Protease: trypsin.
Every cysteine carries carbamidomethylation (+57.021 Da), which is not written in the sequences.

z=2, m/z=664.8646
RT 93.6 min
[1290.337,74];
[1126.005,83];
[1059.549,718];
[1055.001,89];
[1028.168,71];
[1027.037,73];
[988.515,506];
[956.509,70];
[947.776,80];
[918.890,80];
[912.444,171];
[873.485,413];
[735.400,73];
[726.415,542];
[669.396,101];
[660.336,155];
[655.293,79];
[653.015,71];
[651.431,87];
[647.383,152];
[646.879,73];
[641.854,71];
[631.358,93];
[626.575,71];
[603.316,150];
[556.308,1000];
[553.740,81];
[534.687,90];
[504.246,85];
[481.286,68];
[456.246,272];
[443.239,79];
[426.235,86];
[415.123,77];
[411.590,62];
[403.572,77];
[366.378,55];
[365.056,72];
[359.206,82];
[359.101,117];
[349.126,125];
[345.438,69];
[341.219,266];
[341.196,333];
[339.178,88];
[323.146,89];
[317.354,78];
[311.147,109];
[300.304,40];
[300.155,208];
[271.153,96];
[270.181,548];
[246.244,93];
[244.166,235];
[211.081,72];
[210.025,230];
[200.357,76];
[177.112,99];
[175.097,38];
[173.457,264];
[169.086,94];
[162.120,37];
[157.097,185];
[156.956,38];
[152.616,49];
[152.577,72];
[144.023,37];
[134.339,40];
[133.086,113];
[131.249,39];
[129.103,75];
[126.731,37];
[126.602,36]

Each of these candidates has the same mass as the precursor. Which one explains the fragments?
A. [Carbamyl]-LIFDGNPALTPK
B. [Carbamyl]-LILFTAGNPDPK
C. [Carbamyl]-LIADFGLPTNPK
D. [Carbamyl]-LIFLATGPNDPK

[Carbamyl]-LIADFGLPTNPK, choice C. For the b and y ions, the match counts are 4 for A, 6 for B, 13 for C and 4 for D.

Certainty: 0.90
Assigned peaks: y(5) at 556.308, y(10) at 1059.549, b(2) at 270.181, y(7) at 726.415, y(9) at 988.515, y(8) at 873.485, b(4) at 456.246, b(3) at 341.219, y(2) at 244.166, internal-IAD at 300.155, b(1) at 157.097, b(6) at 660.336, b(5) at 603.316, y(6) at 669.396, internal-LPTN at 426.235, a(1) at 129.103